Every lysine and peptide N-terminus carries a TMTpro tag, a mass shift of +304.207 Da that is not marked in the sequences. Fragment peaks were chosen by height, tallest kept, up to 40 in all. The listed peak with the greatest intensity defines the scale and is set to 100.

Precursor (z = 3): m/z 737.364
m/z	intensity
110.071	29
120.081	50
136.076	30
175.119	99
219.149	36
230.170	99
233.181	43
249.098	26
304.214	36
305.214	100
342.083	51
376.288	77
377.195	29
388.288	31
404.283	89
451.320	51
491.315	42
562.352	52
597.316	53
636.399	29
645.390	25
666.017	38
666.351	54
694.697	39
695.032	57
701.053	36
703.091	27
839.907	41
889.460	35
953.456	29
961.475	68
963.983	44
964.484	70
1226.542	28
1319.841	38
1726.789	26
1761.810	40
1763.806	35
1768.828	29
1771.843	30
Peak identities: 305.214 -> cleaved tag, 175.119 -> y1, 404.283 -> b1, 376.288 -> a1, 562.352 -> b3, 491.315 -> b2, 304.214 -> y2++, 889.460 -> b6-CH4SO, 953.456 -> b6, 645.390 -> b4-CH4SO
Rank 1: VSAM(+15.99)EDEM(+15.99)NEMKR, probability 0.65; else VSAM(+15.99)EDEMNEM(+15.99)KR, probability 0.30
Protein: LINE-1 retrotransposable element ORF1 protein (L1RE1, Q9UN81)
Residues: 118-130
Organism: Homo sapiens
Neutral mass: 2209.070 Da

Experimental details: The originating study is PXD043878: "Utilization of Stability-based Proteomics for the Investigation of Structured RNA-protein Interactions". The biological material was derived from Homo sapiens. Recorded for this sample: strain: LNCaP; material: nuclear lysate. The digest was prepared with trypsin. Fragmentation by HCD; spectra measured on Orbitrap Exploris 480.